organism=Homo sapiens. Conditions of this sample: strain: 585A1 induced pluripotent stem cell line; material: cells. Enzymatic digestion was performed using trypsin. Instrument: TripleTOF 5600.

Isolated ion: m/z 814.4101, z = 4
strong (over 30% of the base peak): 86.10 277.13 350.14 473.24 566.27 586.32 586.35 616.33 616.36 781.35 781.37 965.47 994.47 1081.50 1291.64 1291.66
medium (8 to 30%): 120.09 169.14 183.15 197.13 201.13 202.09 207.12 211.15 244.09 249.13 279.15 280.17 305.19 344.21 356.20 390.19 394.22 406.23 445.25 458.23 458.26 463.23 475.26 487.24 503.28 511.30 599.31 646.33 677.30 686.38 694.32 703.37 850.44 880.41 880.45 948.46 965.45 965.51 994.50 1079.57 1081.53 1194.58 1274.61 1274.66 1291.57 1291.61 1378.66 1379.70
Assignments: 406.23 [y_4+], 694.32 [y_6+ +QC[+57.0215]], 781.35 [y_7+ +S], 880.41 [y_8+ +V], 994.47 [y_9+ +N], 1081.50 [y_10+ +S], 1194.58 [y_11+ +L], 1291.64 [y_12+ +P], 646.33 [y_12++], 616.33 [b_6+], 703.37 [b_7+ +S], 850.44 [b_8+ +F], 965.47 [b_9+ +D], 1378.66 [b_13+], 677.30 [y_6-NH3+], 1274.61 [y_12-NH3+], 994.50 [y_18-NH3++], 599.31 [b_6-NH3+], 948.46 [b_9-NH3+], 586.32 [PVFEI internal], 86.10 [immonium L/I]
What it could be:
  FGGQLLSFDIGDQPVFEIPLSNVSQC[+57.0215]TTGK (fairly high, 90%)
Formula: C145H224N36O47S | Mass error: +4.5 ppm | Intensity explained: 37% | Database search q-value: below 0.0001 | Source protein: FACT complex subunit SSRP1 (SSRP1, Q08945) | Neutral mass: 3253.611 Da | Order not fixed by the main ion series: F1-L6, I10-Q13, P14-I18, Q25-C26, T27-K30